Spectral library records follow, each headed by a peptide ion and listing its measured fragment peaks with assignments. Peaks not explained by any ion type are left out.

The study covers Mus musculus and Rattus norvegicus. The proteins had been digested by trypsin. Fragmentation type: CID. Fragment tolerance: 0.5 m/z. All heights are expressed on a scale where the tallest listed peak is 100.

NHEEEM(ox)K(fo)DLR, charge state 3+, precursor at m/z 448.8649
288.22 61 y2
320.28 7 b5++
353.80 54 y5++
381.39 8 b3
393.74 54 b6++
403.28 98 y3
404.26 30 y3 13C
418.33 31 y6++
471.88 25 b7++
510.29 25 b4
529.28 23 b8++
559.38 100 y4
639.28 16 b5
706.44 10 y5
Match confidence: 90%

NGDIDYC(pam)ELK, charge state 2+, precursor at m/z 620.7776
260.22 3 y2
269.04 3 b3-H2O
270.08 4 b3-NH3
287.01 21 b3
371.25 3 y3-H2O
389.26 3 y3
400.13 8 b4
401.13 2 b4 13C
477.75 4 y7++
497.22 2 b5-H2O
498.19 6 b5-NH3
515.30 6 b5
563.31 33 y4
661.31 5 b6-NH3
678.37 4 b6
726.32 43 y5
841.36 100 y6
842.23 4 y6 13C
954.44 48 y7
955.45 2 y7 13C
1069.50 11 y8
1077.48 4 b9-NH3
1126.60 4 y9
Match confidence: 90%